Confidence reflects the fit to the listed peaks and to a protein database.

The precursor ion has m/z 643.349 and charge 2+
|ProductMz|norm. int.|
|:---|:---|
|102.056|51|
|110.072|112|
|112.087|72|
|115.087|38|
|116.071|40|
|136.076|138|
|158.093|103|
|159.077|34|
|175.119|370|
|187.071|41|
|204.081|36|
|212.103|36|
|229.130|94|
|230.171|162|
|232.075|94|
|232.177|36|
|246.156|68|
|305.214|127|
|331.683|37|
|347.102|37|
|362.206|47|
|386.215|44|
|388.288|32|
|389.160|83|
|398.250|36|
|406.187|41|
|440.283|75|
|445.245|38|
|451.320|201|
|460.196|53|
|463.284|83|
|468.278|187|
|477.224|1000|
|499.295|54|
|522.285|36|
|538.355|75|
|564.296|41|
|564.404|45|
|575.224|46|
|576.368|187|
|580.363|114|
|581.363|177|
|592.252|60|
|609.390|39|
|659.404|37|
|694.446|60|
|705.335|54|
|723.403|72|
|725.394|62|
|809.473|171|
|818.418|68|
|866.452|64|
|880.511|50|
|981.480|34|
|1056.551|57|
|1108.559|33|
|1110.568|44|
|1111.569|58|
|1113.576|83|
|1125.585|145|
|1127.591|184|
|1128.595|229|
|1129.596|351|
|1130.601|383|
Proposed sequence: [TMTpro]-YLIDAC[Carbamidomethyl]AR (prob. 99%)
Modified residues: a TMTpro tag on the N-terminus and carbamidomethylation on C6; Monoisotopic mass: 1284.6821 Da; Explained intensity: 50%; Cleavages seen: 7 of 7; Residues the ladder does not order: none
Peaks accounted for:
175.119,y1
246.156,y2
406.187,y3
477.224,y4
592.252,y5
705.335,y6
818.418,y7
468.278,b1
581.363,b2
694.446,b3
809.473,b4
880.511,b5
1111.569,b7
158.093,y1-NH3
229.130,y2-NH3
389.160,y3-NH3
460.196,y4-NH3
575.224,y5-NH3
440.283,a1
159.077,DA-CO internal
187.071,DA internal
204.081,AC[Carbamidomethyl]-CO internal
232.075,AC[Carbamidomethyl] internal
347.102,DAC[Carbamidomethyl] internal
112.087,R-NH3 immonium
136.076,Y immonium
305.214,cleaved tag

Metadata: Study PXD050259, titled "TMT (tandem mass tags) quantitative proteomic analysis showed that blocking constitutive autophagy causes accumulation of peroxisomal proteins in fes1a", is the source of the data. Organism of origin: Arabidopsis thaliana. Sample conditions: material: seedlings; medium: MS solid medium. The digesting enzyme was trypsin. Fragment spectra were generated by HCD and measured on Q Exactive HF.